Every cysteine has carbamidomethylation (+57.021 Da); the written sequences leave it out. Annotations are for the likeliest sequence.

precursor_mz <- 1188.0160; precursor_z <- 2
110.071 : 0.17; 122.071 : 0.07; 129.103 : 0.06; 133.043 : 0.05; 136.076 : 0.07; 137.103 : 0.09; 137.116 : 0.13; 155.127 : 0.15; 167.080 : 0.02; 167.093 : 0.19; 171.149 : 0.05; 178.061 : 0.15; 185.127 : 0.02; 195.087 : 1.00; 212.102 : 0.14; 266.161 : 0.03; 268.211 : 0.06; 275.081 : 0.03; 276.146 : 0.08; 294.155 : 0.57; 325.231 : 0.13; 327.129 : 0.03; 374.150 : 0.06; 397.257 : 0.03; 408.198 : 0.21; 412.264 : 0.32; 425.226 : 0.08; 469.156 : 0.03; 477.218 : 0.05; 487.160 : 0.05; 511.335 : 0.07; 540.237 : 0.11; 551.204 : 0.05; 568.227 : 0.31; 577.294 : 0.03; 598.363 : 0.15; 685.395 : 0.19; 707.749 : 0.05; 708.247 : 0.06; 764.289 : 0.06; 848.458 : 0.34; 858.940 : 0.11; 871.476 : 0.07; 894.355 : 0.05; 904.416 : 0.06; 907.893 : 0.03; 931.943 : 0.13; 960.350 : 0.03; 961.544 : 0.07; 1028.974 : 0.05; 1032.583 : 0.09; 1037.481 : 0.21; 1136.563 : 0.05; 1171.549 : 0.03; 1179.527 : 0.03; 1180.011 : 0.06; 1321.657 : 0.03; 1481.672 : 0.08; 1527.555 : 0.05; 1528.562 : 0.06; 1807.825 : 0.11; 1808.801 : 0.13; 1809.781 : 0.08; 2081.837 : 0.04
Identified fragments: 110.071 -> imm(H), 133.043 -> imm(C(cam)), 136.076 -> imm(Y), 137.116 -> y1-H2O, 155.127 -> y1, 167.093 -> a2, 185.127 -> AI internal, 195.087 -> b2, 212.102 -> PN internal, 266.161 -> a3, 268.211 -> y2, 275.081 -> NC internal, 276.146 -> b3-H2O, 294.155 -> b3, 325.231 -> y3, 327.129 -> PND internal, 374.150 -> VNC internal, 408.198 -> b4, 412.264 -> y4, 487.160 -> CPND internal, 511.335 -> y5, 540.237 -> a5, 551.204 -> b5-NH3, 568.227 -> b5, 598.363 -> y6, 685.395 -> y7, 707.749 -> b12^2+, 708.247 -> b12^2+ 13C, 764.289 -> b13^2+, 848.458 -> y8, 894.355 -> b8, 904.416 -> y16^2+, 961.544 -> y9, 1032.583 -> y10, 1321.657 -> y12, 1481.672 -> y13, 1807.825 -> y16
Top candidate: GHVNCPNDCCEAIYSSVSGLK(+8)
Est. probability: 0.99
Chemical formula: C90[13C]6H151N27[15N]2O35S3 | Theoretical neutral mass: 2374.0232 Da | Explained intensity: 75% | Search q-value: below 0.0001 | Precursor neutral mass: 2374.017 Da

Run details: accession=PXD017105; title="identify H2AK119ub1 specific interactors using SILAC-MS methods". Sample organism: Homo sapiens. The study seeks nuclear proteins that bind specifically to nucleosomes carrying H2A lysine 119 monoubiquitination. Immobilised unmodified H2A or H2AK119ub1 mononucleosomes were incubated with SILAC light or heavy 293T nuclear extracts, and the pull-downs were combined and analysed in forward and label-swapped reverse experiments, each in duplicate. Cleavage enzyme: trypsin. Instrument = Q Exactive; fragmentation = HCD.